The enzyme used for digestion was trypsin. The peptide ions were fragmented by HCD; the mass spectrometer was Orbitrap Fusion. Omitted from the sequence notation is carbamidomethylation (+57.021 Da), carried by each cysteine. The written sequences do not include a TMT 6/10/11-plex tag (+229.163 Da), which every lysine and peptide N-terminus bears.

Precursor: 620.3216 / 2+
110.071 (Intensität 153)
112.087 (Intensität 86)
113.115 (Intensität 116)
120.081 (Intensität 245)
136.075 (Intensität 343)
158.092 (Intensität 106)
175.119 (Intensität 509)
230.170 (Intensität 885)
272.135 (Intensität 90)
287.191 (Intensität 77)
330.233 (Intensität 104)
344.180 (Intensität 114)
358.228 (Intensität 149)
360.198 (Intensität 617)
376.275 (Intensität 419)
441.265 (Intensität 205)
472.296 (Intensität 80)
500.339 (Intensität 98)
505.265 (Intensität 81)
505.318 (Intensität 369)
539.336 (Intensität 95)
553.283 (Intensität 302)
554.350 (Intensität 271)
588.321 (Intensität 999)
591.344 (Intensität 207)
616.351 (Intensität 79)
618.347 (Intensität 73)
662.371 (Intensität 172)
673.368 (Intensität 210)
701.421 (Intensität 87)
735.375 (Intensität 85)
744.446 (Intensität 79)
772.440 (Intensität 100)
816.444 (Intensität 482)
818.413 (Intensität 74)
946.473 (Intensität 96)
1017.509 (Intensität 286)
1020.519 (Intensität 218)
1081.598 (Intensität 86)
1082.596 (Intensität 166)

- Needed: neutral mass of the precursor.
  Subtract 1.00728 from the m/z and multiply the result by 2: 1238.629 Da.

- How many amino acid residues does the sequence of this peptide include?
  Peptide length = 9 residues.

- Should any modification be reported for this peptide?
  Yes, namely oxidation on M3.

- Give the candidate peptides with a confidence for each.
  GAM[Oxidation]LFDANR, 99%

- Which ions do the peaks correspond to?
  175.119 -> y1+ | 360.198 -> y3+ | 735.375 -> y6+ | 287.191 -> b1+ | 358.228 -> b2+ | 505.265 -> b3+ | 618.347 -> b4+ | 158.092 -> y1-NH3+ | 272.135 -> y2-NH3+ | 818.413 -> y7-CH4SO+ | 441.265 -> b3-CH4SO+ | 554.350 -> b4-CH4SO+ | 701.421 -> b5-CH4SO+ | 816.444 -> b6-CH4SO+ | 330.233 -> a2+ | 588.321 -> p-CH4SO++ | 112.087 -> immonium R-NH3 | 120.081 -> immonium F | 230.170 -> intact tag

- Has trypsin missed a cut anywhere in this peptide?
  No site was missed.

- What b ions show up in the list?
  b1, b2, b3 and b4.